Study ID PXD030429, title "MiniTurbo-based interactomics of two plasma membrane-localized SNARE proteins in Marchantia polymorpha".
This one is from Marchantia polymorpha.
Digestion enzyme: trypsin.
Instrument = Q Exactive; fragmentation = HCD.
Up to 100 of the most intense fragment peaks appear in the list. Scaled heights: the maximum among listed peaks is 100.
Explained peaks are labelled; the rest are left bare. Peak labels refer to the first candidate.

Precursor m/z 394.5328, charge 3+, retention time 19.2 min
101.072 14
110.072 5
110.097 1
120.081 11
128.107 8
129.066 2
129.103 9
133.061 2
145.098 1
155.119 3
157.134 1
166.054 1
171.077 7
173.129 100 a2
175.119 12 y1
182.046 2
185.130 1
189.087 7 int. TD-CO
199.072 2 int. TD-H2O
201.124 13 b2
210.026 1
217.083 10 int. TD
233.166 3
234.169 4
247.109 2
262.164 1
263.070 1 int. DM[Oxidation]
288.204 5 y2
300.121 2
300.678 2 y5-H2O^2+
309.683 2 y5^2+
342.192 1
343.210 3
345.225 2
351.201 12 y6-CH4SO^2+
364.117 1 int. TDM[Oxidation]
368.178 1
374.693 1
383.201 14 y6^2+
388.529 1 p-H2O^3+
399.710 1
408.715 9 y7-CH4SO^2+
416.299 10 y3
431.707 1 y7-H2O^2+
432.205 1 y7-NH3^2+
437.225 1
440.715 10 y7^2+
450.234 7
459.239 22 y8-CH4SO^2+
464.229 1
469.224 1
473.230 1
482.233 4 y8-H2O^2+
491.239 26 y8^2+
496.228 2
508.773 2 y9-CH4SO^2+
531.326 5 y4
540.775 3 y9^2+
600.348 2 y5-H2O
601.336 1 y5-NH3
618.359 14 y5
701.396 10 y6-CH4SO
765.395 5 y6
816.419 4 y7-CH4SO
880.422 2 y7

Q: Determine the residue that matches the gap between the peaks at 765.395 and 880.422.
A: A difference of 115.027 is observed; it matches aspartate (D), residue mass 115.027.

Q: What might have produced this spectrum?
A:
1. TVTDM[Oxidation]SDKLR: 99%

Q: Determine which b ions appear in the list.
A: b2.

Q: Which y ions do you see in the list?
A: y1, y2, y3, y4, y5, y6, y7, y8 and y9.